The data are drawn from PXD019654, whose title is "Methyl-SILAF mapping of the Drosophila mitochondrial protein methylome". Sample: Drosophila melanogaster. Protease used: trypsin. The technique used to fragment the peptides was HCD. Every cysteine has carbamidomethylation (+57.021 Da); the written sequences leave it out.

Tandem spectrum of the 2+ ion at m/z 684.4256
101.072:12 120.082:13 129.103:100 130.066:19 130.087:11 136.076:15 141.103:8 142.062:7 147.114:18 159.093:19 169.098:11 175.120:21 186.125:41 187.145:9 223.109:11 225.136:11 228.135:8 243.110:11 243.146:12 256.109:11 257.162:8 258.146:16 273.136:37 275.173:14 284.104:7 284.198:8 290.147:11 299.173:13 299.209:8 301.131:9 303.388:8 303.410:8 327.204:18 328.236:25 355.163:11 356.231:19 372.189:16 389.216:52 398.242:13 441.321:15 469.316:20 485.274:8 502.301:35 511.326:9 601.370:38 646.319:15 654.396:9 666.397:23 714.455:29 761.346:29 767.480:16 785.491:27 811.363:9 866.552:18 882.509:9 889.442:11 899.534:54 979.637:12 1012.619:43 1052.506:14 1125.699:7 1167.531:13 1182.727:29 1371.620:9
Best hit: GKGLLNAIVINQK
Certainty: very high, 99%
Elemental formula: C61H110N18O17
Calculated monoisotopic mass: 1366.8296 Da
Precursor mass error: +5.1 ppm
Matched intensity: 69%
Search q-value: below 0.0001
Protein: Ornithine aminotransferase, mitochondrial (Oat, Q9VW26)
Protein positions: 367-379
Residues whose order the peaks leave open: G1-K2
Fragment annotation: 101.072 is immonium Q; 129.103 is y1-H2O+; 130.087 is y1-NH3+; 147.114 is y1+; 169.098 is b2-NH3+; 186.125 is b2+; 225.136 is b3-H2O+; 228.135 is int LN; 243.110 is int NQ; 243.146 is b3+; 257.162 is y2-H2O+; 258.146 is y2-NH3+; 275.173 is y2+; 284.198 is int GLL; 299.173 is int LNA; 299.209 is int KGL; 327.204 is int VIN; 328.236 is a4+; 356.231 is b4+; 372.189 is y3-NH3+; 389.216 is y3+; 398.242 is int GLLN; 441.321 is a5+; 469.316 is b5+; 485.274 is y4-NH3+; 502.301 is y4+; 601.370 is y5+; 654.396 is b7+; 714.455 is y6+; 767.480 is b8+; 785.491 is y7+; 866.552 is b9+; 882.509 is y8-NH3+; 899.534 is y8+; 979.637 is b10+; 1012.619 is y9+; 1125.699 is y10+; 1182.727 is y11+